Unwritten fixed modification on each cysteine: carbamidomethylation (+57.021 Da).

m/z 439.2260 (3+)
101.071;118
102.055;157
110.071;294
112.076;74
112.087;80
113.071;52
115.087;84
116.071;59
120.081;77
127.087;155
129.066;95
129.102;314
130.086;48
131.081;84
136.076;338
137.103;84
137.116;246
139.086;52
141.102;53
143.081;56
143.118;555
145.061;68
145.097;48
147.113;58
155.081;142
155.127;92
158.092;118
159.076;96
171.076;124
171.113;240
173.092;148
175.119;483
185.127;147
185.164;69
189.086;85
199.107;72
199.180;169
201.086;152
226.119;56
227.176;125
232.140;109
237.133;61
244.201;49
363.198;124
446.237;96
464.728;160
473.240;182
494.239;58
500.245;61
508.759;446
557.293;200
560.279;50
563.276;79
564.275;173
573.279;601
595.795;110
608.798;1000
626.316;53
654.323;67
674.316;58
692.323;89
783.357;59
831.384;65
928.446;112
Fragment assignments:
175.119 → y1
363.198 → y3
563.276 → y5
692.323 → y6
473.240 → y8 2+
508.759 → y9 2+
573.279 → y10 2+
608.798 → y11 2+
171.113 → b2
158.092 → y1-NH3
674.316 → y6-H2O
928.446 → y8-NH3
464.728 → y8-NH3 2+
500.245 → y9-NH3 2+
564.275 → y10-H2O 2+
143.118 → a2
171.076 → TS-H2O internal
173.092 → AE-CO internal
189.086 → TS internal
201.086 → AE internal
102.055 → immonium E
112.087 → immonium R-NH3
Call: VAEAPREAETSR (confidence 99%)
Mods: none
Theoretical neutral mass: 1314.6528 Da
Precursor mass error: +2.6 ppm
Matched intensity: 54%
Species: Homo sapiens
Precursor neutral mass: 1314.656 Da
Order taken from the database: P5-R6, A8-E9, T10-S11

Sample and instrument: The material is from Homo sapiens. The proteins were cleaved with trypsin. Method used for fragmentation: HCD.